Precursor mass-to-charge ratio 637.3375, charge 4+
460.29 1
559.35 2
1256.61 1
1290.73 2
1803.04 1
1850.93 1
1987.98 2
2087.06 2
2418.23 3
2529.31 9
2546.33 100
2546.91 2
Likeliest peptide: K(+86.04)PVKDFASC(+57.02)HLAQAPNHVVVSR (prob. 0.20); alternatively KPVK(+86.04)DFASC(+57.02)HLAQAPNHVVVSR (prob. 0.15)
The fragments leave the site open.
Interpreted peaks (first sequence):
mz,ion
460.29,y4
559.35,y5
1290.73,y12
1256.61,b10
1850.93,b16
1987.98,b17
2087.06,b18
2546.33,prec

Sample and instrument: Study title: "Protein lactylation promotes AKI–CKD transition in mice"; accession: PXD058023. Sample: Mus musculus. Recorded for this sample: material: kidney. The peptides come from proteins digested with trypsin. Analysis was carried out on timsTOF Pro. Fragment peaks have been charge-reduced to 1+ wherever their charge could be determined.